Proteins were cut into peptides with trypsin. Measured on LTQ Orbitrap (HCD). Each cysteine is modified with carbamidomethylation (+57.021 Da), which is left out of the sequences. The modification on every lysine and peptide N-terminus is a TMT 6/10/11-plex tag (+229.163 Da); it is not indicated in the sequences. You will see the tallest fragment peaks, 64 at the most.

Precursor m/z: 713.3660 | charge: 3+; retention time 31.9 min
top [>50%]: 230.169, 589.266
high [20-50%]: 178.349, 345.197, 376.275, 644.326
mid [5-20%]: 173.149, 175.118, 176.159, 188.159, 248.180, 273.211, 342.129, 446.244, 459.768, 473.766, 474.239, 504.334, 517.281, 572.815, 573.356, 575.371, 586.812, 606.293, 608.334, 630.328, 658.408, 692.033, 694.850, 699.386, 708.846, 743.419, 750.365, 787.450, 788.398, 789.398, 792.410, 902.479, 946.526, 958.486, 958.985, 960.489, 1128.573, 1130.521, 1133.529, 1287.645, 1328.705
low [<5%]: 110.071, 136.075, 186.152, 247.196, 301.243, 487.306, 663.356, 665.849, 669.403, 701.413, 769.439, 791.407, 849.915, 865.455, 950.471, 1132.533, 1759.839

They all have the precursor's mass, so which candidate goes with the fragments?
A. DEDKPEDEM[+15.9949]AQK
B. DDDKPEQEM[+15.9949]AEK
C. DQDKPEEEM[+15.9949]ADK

The answer is A. Matched b and y ions: 12 for A, 2 for B and 2 for C.

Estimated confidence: very high
Interpreted peaks: {"y1 +K": 376.275, "y2 +Q": 504.334, "y3 +A": 575.371, "y9(3+)": 517.281, "b1 +D": 345.197, "b2 +E": 474.239, "b3 +D": 589.266, "b4 +K": 946.526, "b4(2+)": 473.766, "b6(2+) +PE": 586.812, "b7 +D": 1287.645, "b7(2+)": 644.326, "b8(2+) +E": 708.846, "y2-NH3": 487.306, "y4-CH4SO": 658.408, "y5-CH4SO": 787.450, "y6-CH4SO": 902.479, "y8-CH4SO": 1128.573, "a2": 446.244, "precursor-CH4SO(3+)": 692.033, "int(PED)": 342.129, "int(EDKP)": 699.386, "tag ion": 230.169}